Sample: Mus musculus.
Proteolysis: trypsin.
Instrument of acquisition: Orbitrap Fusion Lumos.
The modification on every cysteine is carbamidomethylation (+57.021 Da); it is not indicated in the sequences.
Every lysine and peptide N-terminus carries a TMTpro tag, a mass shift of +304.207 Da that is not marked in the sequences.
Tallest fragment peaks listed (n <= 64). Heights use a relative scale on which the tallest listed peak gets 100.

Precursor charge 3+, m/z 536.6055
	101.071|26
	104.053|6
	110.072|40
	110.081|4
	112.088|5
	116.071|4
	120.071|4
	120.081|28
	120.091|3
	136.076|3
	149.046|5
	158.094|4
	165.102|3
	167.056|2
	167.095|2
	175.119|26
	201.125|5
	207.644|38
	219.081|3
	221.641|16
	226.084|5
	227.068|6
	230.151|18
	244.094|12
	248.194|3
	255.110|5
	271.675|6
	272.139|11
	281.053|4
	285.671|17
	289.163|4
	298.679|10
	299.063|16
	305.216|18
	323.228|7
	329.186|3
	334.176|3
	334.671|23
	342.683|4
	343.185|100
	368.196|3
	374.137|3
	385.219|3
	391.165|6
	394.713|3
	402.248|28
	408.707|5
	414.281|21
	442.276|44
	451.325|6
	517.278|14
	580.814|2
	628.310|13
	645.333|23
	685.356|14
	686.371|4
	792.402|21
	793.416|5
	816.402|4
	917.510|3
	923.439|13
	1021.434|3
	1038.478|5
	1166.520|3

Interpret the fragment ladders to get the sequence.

The precursor's neutral mass is 1606.795 Da, given m/z 536.6055 and charge 3+.

y series, reading in from the C-terminus, initial value water plus a proton (19.018):
y1 175.119: +156.101 = R
y2 289.163: +114.044 = N
y3 402.248: +113.085 = L/I
y4 517.278: +115.030 = D
y5 645.333: +128.055 = Q
y6 792.402: +147.069 = F
y7 923.439: +131.037 = M
y8 1038.478: +115.039 = D
y9 1166.520: +128.042 = Q
Delta (MH+ - last y): 441.28 = H with the terminal +304.21

Take a proton (1.007) as the start and read the b series from the N-terminus:
b1 442.276: +441.269 = H with the terminal +304.21
b3 685.356: +243.080 = a gap that could be D + Q, or E + N
b4 816.402: +131.046 = M

For the matched peptide, HQDMFQDLNR, the calculated mass is 1606.785 Da. The masses do not tell L from I, so that choice is not read from the ladders.

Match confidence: almost certain, 99%
Marked peaks: 101.071 = imm(Q); 104.053 = imm(M); 110.072 = imm(H); 112.088 = imm(R-NH3); 120.081 = imm(F); 158.094 = y1-NH3; 175.119 = y1; 221.641 = b1^2; 244.094 = int(QD); 272.139 = y2-NH3; 285.671 = b2^2; 289.163 = y2; 305.216 = cleaved tag; 334.176 = b3-H2O^2; 334.671 = b3-NH3^2; 343.185 = b3^2; 385.219 = y3-NH3; 391.165 = int(FQD); 402.248 = y3; 408.707 = b4^2; 414.281 = a1; 442.276 = b1; 517.278 = y4; 628.310 = y5-NH3; 645.333 = y5; 685.356 = b3; 792.402 = y6; 816.402 = b4; 923.439 = y7; 1038.478 = y8; 1166.520 = y9